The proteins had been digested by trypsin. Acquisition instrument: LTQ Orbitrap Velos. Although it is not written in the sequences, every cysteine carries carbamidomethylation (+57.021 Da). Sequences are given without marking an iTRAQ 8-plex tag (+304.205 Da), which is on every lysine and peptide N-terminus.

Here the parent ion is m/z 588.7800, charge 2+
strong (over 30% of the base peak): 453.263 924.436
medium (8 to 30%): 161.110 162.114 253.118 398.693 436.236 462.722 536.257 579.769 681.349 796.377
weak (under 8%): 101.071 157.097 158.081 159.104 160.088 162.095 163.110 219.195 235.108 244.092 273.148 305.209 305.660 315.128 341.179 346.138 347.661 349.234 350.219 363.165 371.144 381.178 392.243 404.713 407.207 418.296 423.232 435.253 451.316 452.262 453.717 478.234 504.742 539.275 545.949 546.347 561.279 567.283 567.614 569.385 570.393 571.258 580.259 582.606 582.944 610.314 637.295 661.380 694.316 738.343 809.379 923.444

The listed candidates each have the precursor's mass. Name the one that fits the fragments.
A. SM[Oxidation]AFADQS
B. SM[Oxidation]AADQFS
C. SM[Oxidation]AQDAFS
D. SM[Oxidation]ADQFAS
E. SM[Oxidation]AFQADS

Which one? B, SM[Oxidation]AADQFS. b and y ions with a match: 3 for A, 8 for B, 5 for C, 3 for D and 3 for E.

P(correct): 0.99
Explained peaks: y2 = 253.12, y3 = 381.18, b1 = 392.24, b2 = 539.28, b3 = 610.31, b4 = 681.35, b5 = 796.38, b6 = 924.44, y2-H2O = 235.11, y3-H2O = 363.17, parent-H2O++ = 579.77, parent-NH3++ = 580.26, int ADQ = 315.13, imm(Q) = 101.07, tag ion = 305.21